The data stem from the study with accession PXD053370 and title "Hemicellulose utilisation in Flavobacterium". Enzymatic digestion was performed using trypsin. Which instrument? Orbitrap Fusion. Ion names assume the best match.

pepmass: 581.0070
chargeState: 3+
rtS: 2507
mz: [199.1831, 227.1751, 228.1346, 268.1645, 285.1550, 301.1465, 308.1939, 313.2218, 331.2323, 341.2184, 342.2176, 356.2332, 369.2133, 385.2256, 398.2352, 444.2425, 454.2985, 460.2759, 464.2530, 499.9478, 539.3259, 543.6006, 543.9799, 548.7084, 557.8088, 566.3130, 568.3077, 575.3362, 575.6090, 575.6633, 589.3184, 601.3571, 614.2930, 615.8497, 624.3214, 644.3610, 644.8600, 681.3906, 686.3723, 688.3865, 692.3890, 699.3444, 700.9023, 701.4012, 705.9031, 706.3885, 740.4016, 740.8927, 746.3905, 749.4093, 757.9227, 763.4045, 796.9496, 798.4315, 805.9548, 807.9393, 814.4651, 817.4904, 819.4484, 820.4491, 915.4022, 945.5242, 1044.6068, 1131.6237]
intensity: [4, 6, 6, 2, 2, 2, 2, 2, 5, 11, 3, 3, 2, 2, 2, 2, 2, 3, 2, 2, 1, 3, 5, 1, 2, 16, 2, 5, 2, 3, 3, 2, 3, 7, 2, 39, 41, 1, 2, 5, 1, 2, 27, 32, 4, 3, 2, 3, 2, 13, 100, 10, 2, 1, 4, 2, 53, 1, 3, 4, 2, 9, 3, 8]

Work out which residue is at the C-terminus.
K, that is, lysine.

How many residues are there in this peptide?
It contains 16 residues.

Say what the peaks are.
331.2323 = y3 | 460.2759 = y4 | 589.3184 = y5 | 688.3865 = y6 | 945.5242 = y8 | 1131.6237 = y10 | 566.3130 = y10 2+ | 615.8497 = y11 2+ | 644.3610 = y12 2+ | 700.9023 = y13 2+ | 757.9227 = y14 2+ | 814.4651 = y15 2+ | 227.1751 = b2 | 341.2184 = b3 | 454.2985 = b4 | 692.3890 = y13-NH3 2+ | 749.4093 = y14-NH3 2+ | 805.9548 = y15-NH3 2+ | 199.1831 = a2 | 313.2218 = a3 | 575.3362 = precursor-NH3 3+ | 228.1346 = int LN | 285.1550 = int NLG | 444.2425 = int SVEK | 644.8600 = y12 2+ isotope | 701.4012 = y13 2+ isotope

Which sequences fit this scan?
ILNLGVSVEKVEEALK (99%)

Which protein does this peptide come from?
Aldo/keto reductase (NU08_3955, A0A444VTR6, Flavobacterium anhuiense), residues 147 to 162; the same sequence is also encoded elsewhere (other genes: 1).